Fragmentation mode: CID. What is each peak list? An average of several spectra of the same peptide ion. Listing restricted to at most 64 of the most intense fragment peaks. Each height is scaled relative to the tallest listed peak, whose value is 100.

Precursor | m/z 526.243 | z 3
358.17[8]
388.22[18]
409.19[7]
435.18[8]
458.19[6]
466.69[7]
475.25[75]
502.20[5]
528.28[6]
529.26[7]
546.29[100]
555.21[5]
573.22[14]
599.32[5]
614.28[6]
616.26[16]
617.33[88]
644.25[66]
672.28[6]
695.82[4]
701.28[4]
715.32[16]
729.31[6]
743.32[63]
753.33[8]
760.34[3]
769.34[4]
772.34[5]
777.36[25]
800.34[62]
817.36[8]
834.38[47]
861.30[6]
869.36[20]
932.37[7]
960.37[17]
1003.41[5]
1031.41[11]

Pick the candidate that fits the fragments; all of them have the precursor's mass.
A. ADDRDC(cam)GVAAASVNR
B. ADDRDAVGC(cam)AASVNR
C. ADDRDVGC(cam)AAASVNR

The answer is ADDRDAVGC(cam)AASVNR, option B. Matched b and y ions: 10 for A, 15 for B and 12 for C.

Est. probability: 0.99
Marked peaks: 388.22: y3, 475.25: y4, 546.29: y5, 617.33: y6, 777.36: y7, 834.38: y8, 695.82: y13 2+, 753.33: y14 2+, 458.19: b4, 573.22: b5, 644.25: b6, 743.32: b7, 800.34: b8, 960.37: b9, 1031.41: b10, 528.28: y5-H2O, 529.26: y5-NH3, 599.32: y6-H2O, 555.21: b5-H2O, 616.26: a6, 715.32: a7, 772.34: a8, 932.37: a9, 1003.41: a10